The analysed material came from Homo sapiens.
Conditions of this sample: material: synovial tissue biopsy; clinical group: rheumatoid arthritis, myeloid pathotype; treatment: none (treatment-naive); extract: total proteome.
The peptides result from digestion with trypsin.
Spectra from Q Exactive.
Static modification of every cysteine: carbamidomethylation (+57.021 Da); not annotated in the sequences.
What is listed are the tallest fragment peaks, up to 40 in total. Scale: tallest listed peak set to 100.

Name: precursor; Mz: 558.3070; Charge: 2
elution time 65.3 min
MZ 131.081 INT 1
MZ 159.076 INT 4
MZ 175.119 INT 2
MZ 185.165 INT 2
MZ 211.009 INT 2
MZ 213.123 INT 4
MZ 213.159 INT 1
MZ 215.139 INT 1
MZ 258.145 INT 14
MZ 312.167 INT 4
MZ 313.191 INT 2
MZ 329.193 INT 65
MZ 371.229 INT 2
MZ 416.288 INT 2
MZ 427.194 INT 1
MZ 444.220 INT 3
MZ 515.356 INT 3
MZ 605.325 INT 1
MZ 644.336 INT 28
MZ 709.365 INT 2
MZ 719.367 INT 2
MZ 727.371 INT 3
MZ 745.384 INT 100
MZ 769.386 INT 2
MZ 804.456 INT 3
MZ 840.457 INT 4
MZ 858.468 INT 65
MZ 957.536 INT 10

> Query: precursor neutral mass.
By the relation M = (m/z − 1.00728) × 2, M is 1114.599 Da.

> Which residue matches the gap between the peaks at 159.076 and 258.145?
Measured gap 99.069 versus residue mass 99.068: a match to valine (V).

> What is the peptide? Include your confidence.
SAVITSLDPGR [high, 99%]

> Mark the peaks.
y1 175.119
y3 329.193
y4 444.220
y6 644.336
y7 745.384
y8 858.468
y9 957.536
b2 159.076
b3 258.145
b4 371.229
y3-NH3 312.167
y4-NH3 427.194
y7-H2O 727.371
y8-H2O 840.457
a2 131.081
internal VI-CO 185.165
internal VI 213.159
internal IT 215.139

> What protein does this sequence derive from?
Tenascin-X (TNXB, P22105), residues 1114 to 1124.

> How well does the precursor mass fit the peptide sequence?
+1.1 ppm, based on a calculated m/z of 558.3064.